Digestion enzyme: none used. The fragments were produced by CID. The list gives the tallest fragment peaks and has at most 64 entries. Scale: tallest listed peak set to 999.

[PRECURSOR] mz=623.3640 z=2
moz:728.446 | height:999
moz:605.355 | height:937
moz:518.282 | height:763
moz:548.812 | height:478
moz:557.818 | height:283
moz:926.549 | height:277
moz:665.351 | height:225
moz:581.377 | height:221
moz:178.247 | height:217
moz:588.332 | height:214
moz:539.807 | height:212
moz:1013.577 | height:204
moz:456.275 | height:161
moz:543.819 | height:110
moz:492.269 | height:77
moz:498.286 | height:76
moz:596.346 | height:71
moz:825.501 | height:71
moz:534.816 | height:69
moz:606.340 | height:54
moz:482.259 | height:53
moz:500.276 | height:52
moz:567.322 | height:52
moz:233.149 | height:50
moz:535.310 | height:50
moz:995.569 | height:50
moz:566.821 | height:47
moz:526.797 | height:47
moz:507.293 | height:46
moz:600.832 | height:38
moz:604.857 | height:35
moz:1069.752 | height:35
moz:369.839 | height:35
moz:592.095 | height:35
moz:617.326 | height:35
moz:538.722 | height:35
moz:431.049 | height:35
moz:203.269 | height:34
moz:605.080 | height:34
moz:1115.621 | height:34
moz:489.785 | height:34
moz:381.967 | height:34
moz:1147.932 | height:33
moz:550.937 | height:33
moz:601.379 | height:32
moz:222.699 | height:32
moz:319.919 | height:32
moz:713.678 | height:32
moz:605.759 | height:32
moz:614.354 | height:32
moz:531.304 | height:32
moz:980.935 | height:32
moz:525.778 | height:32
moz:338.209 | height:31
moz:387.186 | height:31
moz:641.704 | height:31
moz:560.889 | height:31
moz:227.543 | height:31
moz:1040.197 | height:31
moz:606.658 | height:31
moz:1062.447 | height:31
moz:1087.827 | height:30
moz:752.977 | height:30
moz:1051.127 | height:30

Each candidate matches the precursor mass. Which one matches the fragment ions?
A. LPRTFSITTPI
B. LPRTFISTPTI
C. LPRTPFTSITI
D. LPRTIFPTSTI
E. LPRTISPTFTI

D - LPRTIFPTSTI. b and y ions matched in the spectrum: 2 for A, 7 for B, 5 for C, 11 for D and 7 for E.

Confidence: confident, 99%
Fragment matches: 233.15 = y2, 387.19 = int. PTST, 498.29 = b9-H2O(2+), 500.28 = y5-H2O, 507.29 = b9(2+), 518.28 = y5, 548.81 = b10-H2O(2+), 557.82 = b10(2+), 566.82 = y10(2+), 567.32 = y10(2+) isotope, 581.38 = b5, 614.35 = parent-H2O(2+), 665.35 = y6, 728.45 = b6, 825.50 = b7, 926.55 = b8, 995.57 = b9-H2O, 1013.58 = b9, 1115.62 = y10-NH3